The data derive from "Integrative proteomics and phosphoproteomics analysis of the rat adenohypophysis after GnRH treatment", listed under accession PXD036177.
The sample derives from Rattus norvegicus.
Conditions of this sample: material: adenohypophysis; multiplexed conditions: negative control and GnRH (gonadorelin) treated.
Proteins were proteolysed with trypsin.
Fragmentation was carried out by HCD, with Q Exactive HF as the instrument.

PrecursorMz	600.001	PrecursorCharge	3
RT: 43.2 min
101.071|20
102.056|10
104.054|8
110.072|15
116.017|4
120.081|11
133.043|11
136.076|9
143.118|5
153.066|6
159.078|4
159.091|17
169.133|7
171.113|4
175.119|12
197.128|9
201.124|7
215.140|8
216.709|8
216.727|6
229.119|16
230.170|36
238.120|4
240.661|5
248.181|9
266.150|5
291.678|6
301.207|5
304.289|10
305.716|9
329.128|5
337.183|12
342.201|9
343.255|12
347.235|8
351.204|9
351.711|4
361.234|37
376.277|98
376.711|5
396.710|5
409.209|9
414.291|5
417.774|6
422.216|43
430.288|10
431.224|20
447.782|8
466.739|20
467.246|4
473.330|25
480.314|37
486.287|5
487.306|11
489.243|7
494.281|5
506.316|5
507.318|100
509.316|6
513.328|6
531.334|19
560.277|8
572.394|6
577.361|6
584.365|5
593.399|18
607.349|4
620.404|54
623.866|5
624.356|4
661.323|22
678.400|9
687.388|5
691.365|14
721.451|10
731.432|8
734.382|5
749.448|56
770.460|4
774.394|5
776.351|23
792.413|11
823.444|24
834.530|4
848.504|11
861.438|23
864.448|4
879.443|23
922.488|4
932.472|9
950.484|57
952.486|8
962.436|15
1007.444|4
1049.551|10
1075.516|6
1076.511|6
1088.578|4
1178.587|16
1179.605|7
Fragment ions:
mz,ion
376.277,y1
507.318,y2
620.404,y3
749.448,y4
848.504,y5
430.288,b2
531.334,b3
691.365,b4
792.413,b5
879.443,b6
950.484,b7
1049.551,b8
1178.587,b9
731.432,y4-H2O
513.328,b3-H2O
774.394,b5-H2O
861.438,b6-H2O
932.472,b7-H2O
922.488,a7
342.201,VEI internal
102.056,imm. E
104.054,imm. M
133.043,imm. C(cam)
230.170,cleaved tag
Putative IDs:
  [+229.1629]-SLTC[+57.0215]TSAVEIMK[+229.1629] 98%
Formula: C71[13C]8H138N16[15N]2O24S2
Theoretical neutral mass: 1796.9782 Da
Share of listed intensity explained: 45%
Species: Rattus norvegicus